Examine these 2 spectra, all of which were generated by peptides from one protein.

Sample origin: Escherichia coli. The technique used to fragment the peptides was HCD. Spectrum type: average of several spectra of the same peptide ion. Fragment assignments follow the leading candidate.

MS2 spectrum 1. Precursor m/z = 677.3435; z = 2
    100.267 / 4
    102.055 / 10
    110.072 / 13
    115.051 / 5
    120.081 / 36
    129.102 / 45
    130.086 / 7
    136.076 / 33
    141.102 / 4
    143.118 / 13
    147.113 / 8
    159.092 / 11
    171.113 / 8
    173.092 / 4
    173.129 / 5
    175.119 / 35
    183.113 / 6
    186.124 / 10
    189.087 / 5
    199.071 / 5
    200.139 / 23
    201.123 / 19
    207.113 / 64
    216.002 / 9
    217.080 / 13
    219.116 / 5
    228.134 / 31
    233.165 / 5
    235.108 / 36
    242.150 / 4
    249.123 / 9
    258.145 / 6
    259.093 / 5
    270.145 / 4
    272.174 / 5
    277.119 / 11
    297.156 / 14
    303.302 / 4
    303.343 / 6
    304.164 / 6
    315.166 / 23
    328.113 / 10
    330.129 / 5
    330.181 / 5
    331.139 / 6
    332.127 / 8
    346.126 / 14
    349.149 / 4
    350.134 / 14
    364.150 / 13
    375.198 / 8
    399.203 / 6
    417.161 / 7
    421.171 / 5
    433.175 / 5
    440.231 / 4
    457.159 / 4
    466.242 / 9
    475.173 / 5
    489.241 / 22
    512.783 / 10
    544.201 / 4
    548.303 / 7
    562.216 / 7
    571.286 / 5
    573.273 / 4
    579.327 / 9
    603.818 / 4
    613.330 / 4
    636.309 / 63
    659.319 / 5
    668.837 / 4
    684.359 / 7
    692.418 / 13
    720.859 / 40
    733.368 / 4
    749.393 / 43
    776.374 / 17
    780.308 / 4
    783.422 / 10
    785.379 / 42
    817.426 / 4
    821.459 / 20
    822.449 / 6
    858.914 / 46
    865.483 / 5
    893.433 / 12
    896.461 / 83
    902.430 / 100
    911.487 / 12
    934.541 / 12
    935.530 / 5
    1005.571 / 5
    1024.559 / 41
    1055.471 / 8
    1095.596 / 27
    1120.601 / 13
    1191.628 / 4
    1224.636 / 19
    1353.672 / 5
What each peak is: y7 = 896.461; y5 = 636.309; y6 = 749.393; y8 = 1024.559; imm F = 120.081; y1 = 175.119; y9 = 1095.596; y4 = 489.241; y10 = 1224.636; y8 2+ = 512.783; a1 = 102.055; y3 = 375.198; y9 2+ = 548.303; y2 = 304.164; b2 = 259.093; precursor = 1353.672; b3 = 330.129; precursor-NH3 2+ = 668.837; y10-H2O 2+ = 603.818
Candidate: EEAKFIFNAER
How sure: confident, 99%
Not ruled out: none close

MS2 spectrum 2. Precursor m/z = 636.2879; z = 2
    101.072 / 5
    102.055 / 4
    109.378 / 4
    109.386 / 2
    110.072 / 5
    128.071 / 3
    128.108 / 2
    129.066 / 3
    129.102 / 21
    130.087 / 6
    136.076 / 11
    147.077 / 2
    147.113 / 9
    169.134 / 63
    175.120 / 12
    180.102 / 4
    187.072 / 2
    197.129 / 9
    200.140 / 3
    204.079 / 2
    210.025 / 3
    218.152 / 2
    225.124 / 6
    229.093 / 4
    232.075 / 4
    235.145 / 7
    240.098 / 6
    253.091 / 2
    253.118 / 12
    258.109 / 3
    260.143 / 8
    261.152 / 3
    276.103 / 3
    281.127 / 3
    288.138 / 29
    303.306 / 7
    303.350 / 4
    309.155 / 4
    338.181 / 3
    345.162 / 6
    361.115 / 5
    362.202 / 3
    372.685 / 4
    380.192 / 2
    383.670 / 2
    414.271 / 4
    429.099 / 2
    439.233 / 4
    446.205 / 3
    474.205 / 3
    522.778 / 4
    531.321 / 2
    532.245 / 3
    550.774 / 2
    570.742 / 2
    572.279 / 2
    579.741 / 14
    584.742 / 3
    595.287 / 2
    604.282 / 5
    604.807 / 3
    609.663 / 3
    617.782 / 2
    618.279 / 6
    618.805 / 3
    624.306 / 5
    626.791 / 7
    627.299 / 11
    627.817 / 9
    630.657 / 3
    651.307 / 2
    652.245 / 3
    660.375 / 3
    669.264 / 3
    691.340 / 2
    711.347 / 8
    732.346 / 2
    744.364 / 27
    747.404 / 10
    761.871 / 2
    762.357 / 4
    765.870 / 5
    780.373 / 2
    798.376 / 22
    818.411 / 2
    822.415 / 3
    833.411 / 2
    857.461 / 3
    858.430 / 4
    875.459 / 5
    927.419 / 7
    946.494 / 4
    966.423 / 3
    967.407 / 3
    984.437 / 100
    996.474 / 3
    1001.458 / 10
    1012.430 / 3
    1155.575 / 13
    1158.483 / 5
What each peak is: y9 = 984.437; b2 = 288.138; y7 = 798.376; y10 2+ = 579.741; y1 = 175.120; precursor-H2O 2+ = 627.299; imm Y = 136.076; y6 = 711.347; a2 = 260.143; y8 = 927.419; b3 = 345.162; y10 = 1158.483; y5 = 624.306; internal M(carb)GE = 361.115; imm Q = 101.072; imm E = 102.055; y3 = 439.233; b4 = 474.205; a4 = 446.205; y9-NH3 = 967.407; y2 = 338.181; y9-H2O = 966.423; y10-H2O 2+ = 570.742; y7-H2O = 780.373
Candidate: LM(carb)GESSGQTYR
How sure: confident, 99%
Not ruled out: none close

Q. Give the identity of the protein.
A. Ribonuclease R (rnr, P21499).

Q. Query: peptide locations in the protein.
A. EEAKFIFNAER (432-442), LMGESSGQTYR (691-701).

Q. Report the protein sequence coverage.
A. They cover 3% of the protein, 22 of its 813 residues.